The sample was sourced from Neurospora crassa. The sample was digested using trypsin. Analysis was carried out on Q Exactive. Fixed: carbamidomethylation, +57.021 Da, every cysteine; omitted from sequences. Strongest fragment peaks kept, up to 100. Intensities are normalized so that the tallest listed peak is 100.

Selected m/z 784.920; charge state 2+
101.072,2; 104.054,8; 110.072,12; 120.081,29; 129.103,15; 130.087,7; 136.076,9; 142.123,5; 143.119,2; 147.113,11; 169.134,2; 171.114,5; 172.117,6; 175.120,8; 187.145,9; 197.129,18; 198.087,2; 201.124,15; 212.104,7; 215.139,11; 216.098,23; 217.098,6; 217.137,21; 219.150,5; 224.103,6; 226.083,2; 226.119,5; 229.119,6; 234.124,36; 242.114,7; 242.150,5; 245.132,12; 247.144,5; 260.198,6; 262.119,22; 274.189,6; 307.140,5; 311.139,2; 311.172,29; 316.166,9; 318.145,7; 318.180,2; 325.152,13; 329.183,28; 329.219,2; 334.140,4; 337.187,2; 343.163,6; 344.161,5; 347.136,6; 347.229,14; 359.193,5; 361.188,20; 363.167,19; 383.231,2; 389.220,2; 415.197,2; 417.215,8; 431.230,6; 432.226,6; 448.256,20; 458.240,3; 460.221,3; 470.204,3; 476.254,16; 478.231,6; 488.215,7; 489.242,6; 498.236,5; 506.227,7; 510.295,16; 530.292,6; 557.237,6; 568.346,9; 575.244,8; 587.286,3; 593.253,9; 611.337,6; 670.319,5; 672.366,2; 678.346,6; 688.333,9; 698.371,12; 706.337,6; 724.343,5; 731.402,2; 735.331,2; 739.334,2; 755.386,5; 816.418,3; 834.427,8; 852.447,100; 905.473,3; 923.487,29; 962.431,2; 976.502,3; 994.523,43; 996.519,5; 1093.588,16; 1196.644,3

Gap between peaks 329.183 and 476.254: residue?
The gap comes to 147.071. The residue that fits is phenylalanine (F), residue mass 147.068.

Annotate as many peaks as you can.
852.45 y8 | 994.52 y10 | 234.12 int(NF-CO) | 120.08 immonium F | 311.17 b3-H2O | 923.49 y9 | 329.18 b3 | 216.10 int(TN) | 262.12 int(NF) | 361.19 int(NFV) | 448.26 a4 | 363.17 int(TNF) | 197.13 b2-H2O | 510.30 y4 | 476.25 b4 | 1093.59 y11 | 129.10 y1-H2O | 201.12 int(SI) | 347.23 y3 | 698.37 y6 | 147.11 y1 | 215.14 b2 | 593.25 int(PGSTYS) | 136.08 immonium Y | 187.15 a2 | 834.43 y8-H2O | 130.09 y1-NH3 | 242.11 int(PGS) | 506.23 int(PGSTY) | 343.16 int(PGST) | 611.34 y5 | 432.23 int(NFVA) | 260.20 y2 | 224.10 int(PGS-H2O) | 755.39 y7 | 247.14 int(FV) | 219.15 int(FV-CO) | 226.12 int(APG) | 171.11 int(VA) | 242.15 int(VAA) | 905.47 y9-H2O | 976.50 y10-H2O | 458.24 b4-H2O | 198.09 int(TN-H2O) | 318.18 int(FVA) | 143.12 int(VA-CO) | 389.22 int(FVAA) | 329.22 y3-H2O

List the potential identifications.
LTNFVAAPGSTYSIK 99%

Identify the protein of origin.
Yeast cell wall synthesis Kre9/Knh1-like N-terminal domain-containing protein (NCU04493, Q7RYB4), residues 79 to 93.